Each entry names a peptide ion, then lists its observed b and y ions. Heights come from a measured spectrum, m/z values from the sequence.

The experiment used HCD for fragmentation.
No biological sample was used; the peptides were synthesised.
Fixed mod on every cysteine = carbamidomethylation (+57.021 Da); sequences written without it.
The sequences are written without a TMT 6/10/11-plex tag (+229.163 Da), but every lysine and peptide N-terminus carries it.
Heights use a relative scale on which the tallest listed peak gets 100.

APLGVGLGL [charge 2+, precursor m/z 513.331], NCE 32
m/z 132.102 (I=7) "y1"
m/z 189.123 (I=24) "y2"
m/z 301.207 (I=10) "b1"
m/z 302.207 (I=4) "y3"
m/z 359.229 (I=2) "y4"
m/z 398.260 (I=1) "b2"
m/z 511.344 (I=6) "b3"
m/z 568.366 (I=47) "b4"
m/z 667.434 (I=21) "b5"
m/z 724.456 (I=100) "b6"
m/z 725.456 (I=25) "y8"
m/z 837.540 (I=12) "b7"
m/z 894.561 (I=7) "b8"

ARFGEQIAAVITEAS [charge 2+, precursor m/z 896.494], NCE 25
m/z 177.087 (I=2) "y2"
m/z 301.207 (I=1) "b1"
m/z 306.130 (I=2) "y3"
m/z 407.177 (I=7) "y4"
m/z 457.308 (I=2) "b2"
m/z 516.295 (I=2) "b7++"
m/z 520.261 (I=6) "y5"
m/z 551.814 (I=4) "b8++"
m/z 587.333 (I=16) "b9++"
m/z 619.330 (I=2) "y6"
m/z 636.867 (I=54) "b10++"
m/z 693.409 (I=55) "b11++"
m/z 743.933 (I=33) "b12++"
m/z 790.441 (I=2) "b5"
m/z 808.454 (I=86) "b13++"
m/z 843.972 (I=100) "b14++"
m/z 874.488 (I=2) "y9"
m/z 918.500 (I=2) "b6"
m/z 1031.583 (I=3) "b7"
m/z 1102.621 (I=4) "b8"
m/z 1173.658 (I=5) "b9"
m/z 1272.726 (I=9) "b10"
m/z 1385.810 (I=6) "b11"

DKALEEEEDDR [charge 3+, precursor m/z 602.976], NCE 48
m/z 175.119 (I=91) "y1"
m/z 290.146 (I=100) "y2"
m/z 345.197 (I=24) "b1"
m/z 351.731 (I=11) "b2++"
m/z 387.250 (I=17) "b3++"
m/z 405.173 (I=8) "y3"
m/z 443.792 (I=12) "b4++"
m/z 508.313 (I=18) "b5++"
m/z 534.215 (I=6) "y4"
m/z 572.834 (I=12) "b6++"
m/z 637.356 (I=4) "b7++"
m/z 663.258 (I=6) "y5"
m/z 731.865 (I=2) "y10++"
m/z 759.390 (I=2) "b9++"
m/z 773.492 (I=2) "b3"
m/z 792.301 (I=4) "y6"
m/z 921.343 (I=2) "y7"
m/z 1034.427 (I=2) "y8"
m/z 1105.464 (I=2) "y9"